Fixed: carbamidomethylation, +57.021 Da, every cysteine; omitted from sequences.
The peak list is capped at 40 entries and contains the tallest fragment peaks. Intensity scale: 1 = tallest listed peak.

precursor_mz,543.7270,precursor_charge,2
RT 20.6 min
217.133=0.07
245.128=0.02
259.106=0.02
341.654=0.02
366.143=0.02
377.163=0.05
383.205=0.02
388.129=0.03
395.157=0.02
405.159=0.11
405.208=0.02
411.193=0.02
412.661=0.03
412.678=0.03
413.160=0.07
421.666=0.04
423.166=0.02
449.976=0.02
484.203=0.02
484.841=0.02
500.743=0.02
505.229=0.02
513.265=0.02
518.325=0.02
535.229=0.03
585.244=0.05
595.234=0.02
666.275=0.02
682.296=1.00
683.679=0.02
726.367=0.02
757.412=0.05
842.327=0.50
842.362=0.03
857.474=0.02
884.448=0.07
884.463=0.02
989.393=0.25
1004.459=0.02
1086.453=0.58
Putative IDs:
  PFCPYCSR - very strong
Modified residues: only the fixed ones; Chemical formula: C47H67N13O13S2; Mass error: -2.6 ppm; Protein: Glutaredoxin (CCNA_00872, A0A0H3C4T7); Protein positions: 10-17; Taxon: Caulobacter vibrioides; Observed mass: 1085.439 Da; Stretches of unproven order: Y5-R8
Fragment assignments:
- 585.244: y4
- 682.296: y5
- 341.654: y5++
- 842.327: y6
- 421.666: y6++
- 989.393: y7
- 245.128: b2
- 405.159: b3
- 412.661: y6-H2O++
- 484.203: b4-H2O
- 217.133: a2
- 377.163: a3
- 1086.453: parent

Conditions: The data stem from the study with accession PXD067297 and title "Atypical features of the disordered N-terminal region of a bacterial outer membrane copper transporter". The origin of the sample is Caulobacter vibrioides NA1000. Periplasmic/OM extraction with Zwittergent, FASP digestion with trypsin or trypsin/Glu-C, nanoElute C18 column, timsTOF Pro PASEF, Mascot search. Experimental condition: strain: NA1000; medium: PYE. Enzyme used for proteolysis: trypsin. Spectra were acquired on timsTOF Pro.